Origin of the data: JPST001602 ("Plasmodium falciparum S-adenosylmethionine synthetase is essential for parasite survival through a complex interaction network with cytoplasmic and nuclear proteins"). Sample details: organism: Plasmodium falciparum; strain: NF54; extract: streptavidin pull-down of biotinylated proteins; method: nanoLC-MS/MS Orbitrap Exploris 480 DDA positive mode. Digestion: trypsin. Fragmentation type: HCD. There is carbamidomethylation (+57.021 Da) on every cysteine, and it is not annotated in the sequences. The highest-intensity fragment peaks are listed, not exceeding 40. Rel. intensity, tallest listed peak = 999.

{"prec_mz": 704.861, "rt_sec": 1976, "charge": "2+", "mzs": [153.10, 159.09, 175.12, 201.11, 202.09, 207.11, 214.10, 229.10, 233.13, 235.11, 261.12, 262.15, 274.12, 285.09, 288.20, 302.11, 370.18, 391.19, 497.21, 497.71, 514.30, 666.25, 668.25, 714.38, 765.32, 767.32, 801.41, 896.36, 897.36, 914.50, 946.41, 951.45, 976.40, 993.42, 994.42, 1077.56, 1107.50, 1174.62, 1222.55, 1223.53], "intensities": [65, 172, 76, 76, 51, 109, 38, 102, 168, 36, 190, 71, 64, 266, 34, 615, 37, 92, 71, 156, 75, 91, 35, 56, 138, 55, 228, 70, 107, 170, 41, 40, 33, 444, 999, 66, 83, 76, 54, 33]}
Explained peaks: 175.12 = y1 +R, 288.20 = y2 +L, 514.30 = y4 +PE, 714.38 = y6 +AE, 801.41 = y7 +S, 914.50 = y8 +I, 1077.56 = y9 +Y, 1174.62 = y10 +P, 235.11 = b2 +SF, 207.11 = a2
Leading candidate: SFPYISAEPELR
Confidence: 99%
Order taken from the database: S1-F2, A7-E8, P9-E10